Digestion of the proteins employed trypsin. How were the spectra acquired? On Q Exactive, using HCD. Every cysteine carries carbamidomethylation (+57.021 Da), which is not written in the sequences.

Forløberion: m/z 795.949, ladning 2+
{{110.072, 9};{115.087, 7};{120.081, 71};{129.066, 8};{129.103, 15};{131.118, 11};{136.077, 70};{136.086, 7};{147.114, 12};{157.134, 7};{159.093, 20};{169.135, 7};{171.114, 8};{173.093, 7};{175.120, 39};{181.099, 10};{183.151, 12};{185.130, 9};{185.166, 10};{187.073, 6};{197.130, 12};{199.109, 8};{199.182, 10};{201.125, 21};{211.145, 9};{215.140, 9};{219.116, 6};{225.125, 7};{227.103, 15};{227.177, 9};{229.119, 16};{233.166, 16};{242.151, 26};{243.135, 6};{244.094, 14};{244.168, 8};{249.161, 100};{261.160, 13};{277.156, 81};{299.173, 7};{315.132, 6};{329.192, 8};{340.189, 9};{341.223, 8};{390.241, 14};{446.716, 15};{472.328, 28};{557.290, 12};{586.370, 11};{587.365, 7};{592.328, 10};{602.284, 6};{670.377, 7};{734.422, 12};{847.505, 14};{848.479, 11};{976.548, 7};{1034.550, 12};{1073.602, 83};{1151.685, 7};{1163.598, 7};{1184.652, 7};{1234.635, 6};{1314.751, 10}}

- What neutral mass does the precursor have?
  1589.883 Da; that is (m/z − 1.00728) times 2.

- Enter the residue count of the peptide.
  13 residues.

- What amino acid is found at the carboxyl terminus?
  Arginine, symbol R.

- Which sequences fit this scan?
  YILQPEIFDILAR
Match confidence: almost certain, 99%

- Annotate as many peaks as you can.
  249.16: a2
1073.60: y9
277.16: b2
120.08: imm. F
136.08: imm. Y
175.12: y1
472.33: y4
242.15: int(LQ)
201.13: int(DI-28)
233.17: int(IF-28)
229.12: int(DI)
227.10: int(PE)
390.24: b3
847.51: y7
261.16: int(IF)
734.42: y6
199.18: int(IL-28)
592.33: y10-18^2+
1314.75: y11
185.13: int(LA)
215.14: int(EI-28)
227.18: int(IL)
340.19: int(PEI)
199.11: int(PE-28)
976.55: y8
157.13: int(LA-28)
1184.65: y10-17
225.13: int(EI-18)
243.14: int(EI)
602.28: int(PEIFD)

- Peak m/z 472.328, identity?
  For m/z 472.328, the assignment is y4: the last 4 residues (ILAR), charge 1+.

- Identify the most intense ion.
  The signal at m/z 249.161 is annotated a2: the first 2 residues (YI), charge 1+, minus CO.